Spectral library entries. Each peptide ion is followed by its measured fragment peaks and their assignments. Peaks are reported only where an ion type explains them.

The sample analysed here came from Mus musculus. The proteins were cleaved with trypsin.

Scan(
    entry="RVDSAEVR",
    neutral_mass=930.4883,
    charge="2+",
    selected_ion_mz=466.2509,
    peakList={102.0551: (21, "imm E"), 112.0869: (13, "imm R-NH3"), 158.0922: (16, "y1-NH3"), 175.1190: (75, "y1"), 274.1870: (100, "y2"), 371.2007: (17, "b3"), 457.2409: (20, "parent-H2O^2"), 457.7367: (47, "parent-NH3^2"), 529.2690: (14, "b5"), 561.2996: (27, "y5"), 630.3175: (24, "a6"), 641.2868: (11, "b6-NH3"), 658.3140: (87, "b6"), 676.3222: (9, "y6"), 757.3809: (12, "b7"), 775.3859: (17, "y7")}
)
Confidence: 99%

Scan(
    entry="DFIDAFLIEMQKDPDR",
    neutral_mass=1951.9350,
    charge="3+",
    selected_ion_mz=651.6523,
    peakList={120.0809: (44, "imm F"), 159.0760: (2, "internal DA-CO"), 175.1188: (21, "y1"), 187.0709: (4, "internal DA"), 199.1805: (5, "internal LI-CO"), 201.1228: (3, "internal ID-CO"), 219.1130: (5, "internal AF"), 227.1750: (3, "internal LI"), 229.1181: (8, "internal ID"), 233.1650: (8, "internal FI-CO"), 235.1075: (100, "a2"), 243.1336: (2, "internal IE"), 261.1593: (6, "internal FI"), 263.1024: (34, "b2"), 300.1546: (7, "internal IDA"), 332.1971: (6, "internal AFL"), 334.1392: (25, "internal DAF"), 376.1872: (3, "b3"), 387.1981: (65, "y3"), 447.2236: (17, "internal FIDA"), 491.2158: (3, "b4"), 502.2262: (8, "y4"), 509.7358: (3, "y8^2"), 566.2768: (7, "y9^2"), 622.8206: (7, "y10^2"), 630.3188: (8, "y5"), 696.3525: (8, "y11^2"), 731.8688: (7, "y12^2"), 741.3575: (2, "y6-NH3"), 758.3781: (9, "y6"), 789.3860: (14, "y13^2"), 845.9282: (6, "y14^2"), 889.4193: (15, "y7"), 1018.4615: (26, "y8"), 1131.5463: (22, "y9"), 1244.6344: (7, "y10")}
)
Confidence: 99%

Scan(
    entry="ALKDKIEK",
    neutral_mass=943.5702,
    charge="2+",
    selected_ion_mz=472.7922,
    peakList={102.0552: (5, "imm E"), 129.1021: (100, "y1-H2O"), 130.0863: (16, "y1-NH3"), 147.1126: (29, "y1"), 157.1333: (61, "a2"), 185.1280: (13, "b2"), 244.1280: (5, "internal KD"), 258.1447: (12, "y2-H2O"), 276.1558: (9, "y2"), 371.7283: (4, "y6-H2O^2"), 380.7311: (21, "y6^2"), 389.2403: (6, "y3"), 437.2743: (16, "y7^2"), 463.7885: (5, "parent-H2O^2"), 485.3066: (7, "internal LKDK"), 486.2538: (3, "internal DKIE"), 517.3340: (10, "y4"), 556.3438: (3, "b5"), 614.3511: (12, "y5-H2O"), 632.3595: (29, "y5"), 651.4204: (4, "b6-H2O"), 669.4277: (4, "b6"), 742.4464: (7, "y6-H2O"), 760.4566: (45, "y6"), 798.4734: (6, "b7")}
)
Confidence: 99%